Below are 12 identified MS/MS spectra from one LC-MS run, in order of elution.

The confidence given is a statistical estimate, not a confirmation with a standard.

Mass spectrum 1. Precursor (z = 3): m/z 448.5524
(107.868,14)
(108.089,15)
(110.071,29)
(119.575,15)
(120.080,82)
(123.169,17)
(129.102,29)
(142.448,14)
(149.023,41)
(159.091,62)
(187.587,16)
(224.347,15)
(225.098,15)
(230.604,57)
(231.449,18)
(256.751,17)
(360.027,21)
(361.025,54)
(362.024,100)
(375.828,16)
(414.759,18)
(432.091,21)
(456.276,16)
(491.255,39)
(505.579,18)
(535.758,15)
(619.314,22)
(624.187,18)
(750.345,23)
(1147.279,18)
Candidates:
1. HSNLSWQSQTR | 90%
Backbone bonds with an ion: 3 of 10
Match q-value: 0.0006
Annotation: 159.091 -> W immonium, 491.255 -> y4, 110.071 -> H immonium, 619.314 -> y5, 225.098 -> b2

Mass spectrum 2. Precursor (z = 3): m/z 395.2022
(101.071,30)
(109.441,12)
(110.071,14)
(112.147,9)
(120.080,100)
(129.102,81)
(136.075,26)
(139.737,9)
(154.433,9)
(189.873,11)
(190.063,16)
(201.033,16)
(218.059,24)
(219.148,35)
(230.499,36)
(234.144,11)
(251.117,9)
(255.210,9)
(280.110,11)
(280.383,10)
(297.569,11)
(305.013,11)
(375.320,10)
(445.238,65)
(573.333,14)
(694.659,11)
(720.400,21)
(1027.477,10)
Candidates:
1. GC[+57.0215]FVFKPNSK | 99%
Backbone bonds with an ion: 5 of 9
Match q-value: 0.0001
Annotation: 120.080 -> F immonium, 129.102 -> y1-H2O, 445.238 -> y4, 218.059 -> b2, 720.400 -> y6, 190.063 -> a2, 573.333 -> y5, 234.144 -> y2

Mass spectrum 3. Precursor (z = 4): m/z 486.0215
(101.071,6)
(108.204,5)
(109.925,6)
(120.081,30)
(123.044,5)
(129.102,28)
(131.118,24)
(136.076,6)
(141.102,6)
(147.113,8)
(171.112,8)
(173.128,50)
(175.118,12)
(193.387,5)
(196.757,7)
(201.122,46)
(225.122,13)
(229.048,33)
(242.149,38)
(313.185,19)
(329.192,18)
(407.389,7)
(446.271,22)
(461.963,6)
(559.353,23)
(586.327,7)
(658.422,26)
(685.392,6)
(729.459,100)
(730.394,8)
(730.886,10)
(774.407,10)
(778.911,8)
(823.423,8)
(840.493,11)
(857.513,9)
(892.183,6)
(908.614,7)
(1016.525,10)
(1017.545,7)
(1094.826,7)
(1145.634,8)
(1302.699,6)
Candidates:
1. ISLAPTDVKELSTKEPGR | 90%
Backbone bonds with an ion: 8 of 17
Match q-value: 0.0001
Annotation: 173.128 -> a2, 201.122 -> b2, 329.192 -> y3, 175.118 -> y1, 774.407 -> y7, 1016.525 -> y9, 730.394 -> y13²⁺, 778.911 -> y14²⁺, 586.327 -> y5

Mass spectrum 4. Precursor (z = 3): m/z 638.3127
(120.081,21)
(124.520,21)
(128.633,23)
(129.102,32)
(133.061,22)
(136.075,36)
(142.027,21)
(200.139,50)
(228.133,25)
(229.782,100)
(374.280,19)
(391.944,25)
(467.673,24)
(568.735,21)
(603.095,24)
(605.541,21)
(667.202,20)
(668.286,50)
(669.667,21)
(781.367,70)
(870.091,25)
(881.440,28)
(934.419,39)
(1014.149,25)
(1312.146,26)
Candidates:
1. NIQKGDYDVVINDYEK | 90%
Backbone bonds with an ion: 4 of 15
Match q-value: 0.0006
Annotation: 781.367 -> y6, 200.139 -> a2, 668.286 -> y5, 934.419 -> b8, 136.075 -> Y immonium, 129.102 -> y1-H2O, 228.133 -> b2

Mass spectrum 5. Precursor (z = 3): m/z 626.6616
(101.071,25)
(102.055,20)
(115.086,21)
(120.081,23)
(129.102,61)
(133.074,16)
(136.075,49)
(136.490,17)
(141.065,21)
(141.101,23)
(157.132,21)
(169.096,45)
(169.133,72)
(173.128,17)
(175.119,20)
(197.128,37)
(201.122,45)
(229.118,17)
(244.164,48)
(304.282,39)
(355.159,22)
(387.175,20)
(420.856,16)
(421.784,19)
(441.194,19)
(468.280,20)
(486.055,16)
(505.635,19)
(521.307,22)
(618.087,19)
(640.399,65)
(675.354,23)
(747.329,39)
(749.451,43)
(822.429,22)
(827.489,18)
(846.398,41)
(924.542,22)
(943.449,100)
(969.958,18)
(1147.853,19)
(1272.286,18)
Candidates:
1. ADPAIKEPLPVEDVC[+57.0215]PK | 90%
Backbone bonds with an ion: 6 of 16
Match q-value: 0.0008
Annotation: 943.449 -> y8, 129.102 -> y1-H2O, 244.164 -> y2, 846.398 -> y7, 747.329 -> y6, 822.429 -> b8, 355.159 -> b4, 468.280 -> int. IKEP, 102.055 -> E immonium, 441.194 -> int. PVED

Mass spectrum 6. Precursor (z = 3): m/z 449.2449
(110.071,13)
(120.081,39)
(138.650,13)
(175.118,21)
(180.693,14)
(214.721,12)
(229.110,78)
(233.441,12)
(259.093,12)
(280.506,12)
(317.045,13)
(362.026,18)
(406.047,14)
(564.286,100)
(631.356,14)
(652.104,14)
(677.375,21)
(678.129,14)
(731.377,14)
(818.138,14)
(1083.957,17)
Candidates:
1. VGGNIEVLGFNAR | 90%
Backbone bonds with an ion: 3 of 12
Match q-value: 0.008
Annotation: 564.286 -> y5, 120.081 -> F immonium, 175.118 -> y1, 677.375 -> y6

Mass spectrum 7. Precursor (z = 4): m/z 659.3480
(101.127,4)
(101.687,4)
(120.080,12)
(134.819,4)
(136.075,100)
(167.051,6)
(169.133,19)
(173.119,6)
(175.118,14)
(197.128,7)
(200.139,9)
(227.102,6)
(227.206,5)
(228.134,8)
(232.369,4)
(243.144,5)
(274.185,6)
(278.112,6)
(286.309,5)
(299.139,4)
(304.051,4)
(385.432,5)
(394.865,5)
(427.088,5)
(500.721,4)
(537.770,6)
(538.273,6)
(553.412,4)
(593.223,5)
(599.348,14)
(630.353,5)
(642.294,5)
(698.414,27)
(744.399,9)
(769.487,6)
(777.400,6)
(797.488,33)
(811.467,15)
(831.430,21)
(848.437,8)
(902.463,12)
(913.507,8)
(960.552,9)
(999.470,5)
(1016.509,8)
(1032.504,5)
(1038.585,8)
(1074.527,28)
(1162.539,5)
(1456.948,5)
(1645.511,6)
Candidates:
1. NLNKIIDINYYPVPEAC[+57.0215]LSNKR | 90%
Backbone bonds with an ion: 7 of 21
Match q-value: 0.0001
Annotation: 136.075 -> Y immonium, 1074.527 -> y9, 169.133 -> int. PV-CO, 811.467 -> b7, 175.118 -> y1, 200.139 -> a2, 848.437 -> y7, 1038.585 -> b9, 228.134 -> b2, 197.128 -> int. PV, 538.273 -> y9²⁺ iso1, 227.102 -> int. PE, 537.770 -> y9²⁺, 278.112 -> int. NY, 777.400 -> y6, 243.144 -> int. NK
Probable co-eluting peptide: TRIIDVVYNASNNELVR, 3+, precursor 659.36. Ions: 274.185 -> y2, 599.348 -> b5, 630.353 -> y5, 698.414 -> b6, 744.399 -> y6, 797.488 -> b7, 831.430 -> y7, 902.463 -> y8, 960.552 -> b8, 1016.509 -> y9

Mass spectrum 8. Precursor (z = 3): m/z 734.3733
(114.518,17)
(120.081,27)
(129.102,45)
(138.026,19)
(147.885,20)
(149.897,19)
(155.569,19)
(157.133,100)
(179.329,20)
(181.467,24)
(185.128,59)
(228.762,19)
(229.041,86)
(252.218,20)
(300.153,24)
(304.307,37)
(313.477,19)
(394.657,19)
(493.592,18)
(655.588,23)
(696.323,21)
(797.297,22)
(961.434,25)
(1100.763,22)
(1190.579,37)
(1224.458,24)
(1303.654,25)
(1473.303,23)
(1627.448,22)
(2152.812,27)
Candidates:
1. ALDEGDIALLKTYGQSTYSR | 90%
Backbone bonds with an ion: 5 of 19
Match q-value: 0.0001
Annotation: 157.133 -> a2, 185.128 -> b2, 1190.579 -> y10, 961.434 -> y8, 1303.654 -> y11, 300.153 -> b3, 696.323 -> b7-H2O

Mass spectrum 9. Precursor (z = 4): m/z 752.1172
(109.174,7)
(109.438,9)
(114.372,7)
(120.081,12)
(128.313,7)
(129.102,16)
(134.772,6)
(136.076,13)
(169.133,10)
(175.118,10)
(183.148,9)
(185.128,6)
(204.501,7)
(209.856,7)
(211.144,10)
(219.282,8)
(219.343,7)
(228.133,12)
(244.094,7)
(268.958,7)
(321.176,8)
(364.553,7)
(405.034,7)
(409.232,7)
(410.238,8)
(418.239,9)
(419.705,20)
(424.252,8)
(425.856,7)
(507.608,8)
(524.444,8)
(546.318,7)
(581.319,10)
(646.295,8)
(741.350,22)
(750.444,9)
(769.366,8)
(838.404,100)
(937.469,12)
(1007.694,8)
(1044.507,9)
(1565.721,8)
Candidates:
1. VPVNLLNSPDC[+57.0215]DVKTDDSVVPC[+57.0215]FMKR | 90%
Backbone bonds with an ion: 7 of 25
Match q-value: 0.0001
Annotation: 838.404 -> y6, 741.350 -> y5, 419.705 -> y6²⁺, 228.133 -> int. NL, 120.081 -> F immonium, 937.469 -> y7, 581.319 -> y4, 169.133 -> a2, 175.118 -> y1, 750.444 -> b7, 410.238 -> b4, 424.252 -> int. PVNL

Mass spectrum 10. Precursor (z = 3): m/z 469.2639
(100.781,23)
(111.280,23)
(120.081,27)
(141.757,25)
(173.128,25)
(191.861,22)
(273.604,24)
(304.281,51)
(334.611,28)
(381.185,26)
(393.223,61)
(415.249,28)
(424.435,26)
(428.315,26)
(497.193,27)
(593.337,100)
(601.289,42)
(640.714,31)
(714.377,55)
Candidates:
1. VTERDLVSLFAR | 90%
Backbone bonds with an ion: 4 of 11
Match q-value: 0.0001
Annotation: 593.337 -> y5, 393.223 -> y3, 714.377 -> b6, 601.289 -> b5, 120.081 -> F immonium, 173.128 -> a2

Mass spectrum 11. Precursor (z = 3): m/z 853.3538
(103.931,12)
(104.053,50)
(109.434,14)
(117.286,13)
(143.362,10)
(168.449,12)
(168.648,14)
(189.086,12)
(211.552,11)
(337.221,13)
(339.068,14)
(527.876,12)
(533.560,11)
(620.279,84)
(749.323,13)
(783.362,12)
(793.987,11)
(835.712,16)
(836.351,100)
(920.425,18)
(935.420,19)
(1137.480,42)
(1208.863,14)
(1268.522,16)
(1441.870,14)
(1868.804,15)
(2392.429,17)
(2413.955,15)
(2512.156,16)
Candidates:
1. TSVSDFSGYTNMMSDVSEPC[+57.0215]STR | 90%
Backbone bonds with an ion: 7 of 22
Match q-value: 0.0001
Annotation: 836.351 -> y7, 620.279 -> y5, 104.053 -> M immonium, 1137.480 -> y10, 935.420 -> y8, 1268.522 -> y11, 749.323 -> y6, 189.086 -> b2

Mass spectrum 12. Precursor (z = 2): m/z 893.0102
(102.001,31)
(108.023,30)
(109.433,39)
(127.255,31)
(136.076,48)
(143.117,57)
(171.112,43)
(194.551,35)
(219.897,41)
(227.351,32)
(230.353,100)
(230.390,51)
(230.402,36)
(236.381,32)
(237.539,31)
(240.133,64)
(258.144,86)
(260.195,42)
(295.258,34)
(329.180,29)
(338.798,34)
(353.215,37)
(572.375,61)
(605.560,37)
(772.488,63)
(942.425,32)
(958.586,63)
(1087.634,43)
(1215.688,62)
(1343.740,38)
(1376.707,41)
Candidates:
1. GISLAQQESVSLAQIIK | 99%
Backbone bonds with an ion: 9 of 16
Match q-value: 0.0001
Annotation: 258.144 -> b3, 240.133 -> b3-H2O, 958.586 -> y9, 772.488 -> y7, 1215.688 -> y11, 572.375 -> y5, 143.117 -> a2, 171.112 -> b2, 1087.634 -> y10, 260.195 -> y2, 1343.740 -> y12, 353.215 -> b4-H2O

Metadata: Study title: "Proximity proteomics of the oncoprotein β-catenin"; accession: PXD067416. Taxon: Homo sapiens. Sample details: strain: HEK293T; material: cells, streptavidin pull-down of biotinylated proteins; treatment: biotin; dose: 500 µM biotin; time: 0.5 h biotin labelling; medium: DMEM with 10% fetal bovine serum. The digest was prepared with trypsin. MS2 spectra: HCD, acquired on LTQ Orbitrap Velos.